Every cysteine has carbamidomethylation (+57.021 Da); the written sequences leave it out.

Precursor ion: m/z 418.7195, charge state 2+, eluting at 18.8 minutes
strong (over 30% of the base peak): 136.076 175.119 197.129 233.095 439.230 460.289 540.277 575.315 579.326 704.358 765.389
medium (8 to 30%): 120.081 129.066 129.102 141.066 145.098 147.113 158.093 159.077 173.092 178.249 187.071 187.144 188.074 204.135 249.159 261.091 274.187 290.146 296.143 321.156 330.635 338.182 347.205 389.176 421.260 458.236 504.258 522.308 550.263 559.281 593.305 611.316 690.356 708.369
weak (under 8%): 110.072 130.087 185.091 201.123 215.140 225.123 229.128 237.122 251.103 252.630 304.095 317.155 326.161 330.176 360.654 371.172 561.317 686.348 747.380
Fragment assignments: 175.119 (y1) | 274.187 (y2) | 421.260 (y3) | 522.308 (y4) | 579.326 (y5) | 708.369 (y6) | 765.389 (y7) | 129.066 (b2) | 158.093 (y1-NH3) | 561.317 (y5-H2O) | 690.356 (y6-H2O) | 747.380 (y7-H2O) | 120.081 (imm(F))
Peptide matches:
1. AGEGTFVR, probability 0.90
Formula: C36H57N11O12 | Precursor error: +6.7 ppm | Bond coverage: 7 of 7 | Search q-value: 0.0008 | Neutral mass: 835.424 Da
Further peaks fit a co-eluting peptide: MEDITAR (2+), giving 261.091 (b2) | 347.205 (y3) | 460.289 (y4) | 575.315 (y5) | 704.358 (y6)

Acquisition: The material is from Moorella thermoacetica ATCC 39073. Recorded for this sample: strain: ATCC 39073. Enzyme used for proteolysis: trypsin. Run on Orbitrap Fusion Lumos, fragmented with HCD.